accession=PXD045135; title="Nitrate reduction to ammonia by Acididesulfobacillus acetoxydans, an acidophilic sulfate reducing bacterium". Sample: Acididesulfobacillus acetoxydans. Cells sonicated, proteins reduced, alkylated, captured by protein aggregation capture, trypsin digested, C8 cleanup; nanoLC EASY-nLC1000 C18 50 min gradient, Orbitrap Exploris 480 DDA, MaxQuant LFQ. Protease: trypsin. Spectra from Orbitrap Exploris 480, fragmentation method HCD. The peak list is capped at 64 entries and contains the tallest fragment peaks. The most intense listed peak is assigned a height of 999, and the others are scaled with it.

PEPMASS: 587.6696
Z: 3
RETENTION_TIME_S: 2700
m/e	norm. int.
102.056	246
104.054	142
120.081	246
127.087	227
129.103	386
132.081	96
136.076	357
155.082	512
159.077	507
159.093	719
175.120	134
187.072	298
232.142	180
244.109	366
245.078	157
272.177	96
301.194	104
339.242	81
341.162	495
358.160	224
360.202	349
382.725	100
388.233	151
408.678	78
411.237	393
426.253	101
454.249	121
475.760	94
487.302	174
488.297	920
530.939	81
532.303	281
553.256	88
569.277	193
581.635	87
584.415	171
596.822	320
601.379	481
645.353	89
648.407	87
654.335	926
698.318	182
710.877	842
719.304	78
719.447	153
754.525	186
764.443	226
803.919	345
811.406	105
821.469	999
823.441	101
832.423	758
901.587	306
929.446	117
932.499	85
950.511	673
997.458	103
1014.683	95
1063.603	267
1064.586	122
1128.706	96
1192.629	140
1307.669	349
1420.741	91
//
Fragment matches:
584.415	y5
754.525	y7
901.587	y8
1014.683	y9
1128.706	y10
187.072	b2
129.103	y1-H2O
159.077	a2
102.056	imm E
120.081	imm F
Suggested sequence: DAEGFINLFGLPLKVK (90%)
Elemental formula: C84H133N19O22; Theoretical neutral mass: 1759.9873 Da; Error: -0.2 ppm; Backbone bonds with an ion: 6 of 15; Protein match: Argininosuccinate synthase (argG, A0A8S0VW08); Protein positions: 376-391; Measured neutral mass: 1759.987 Da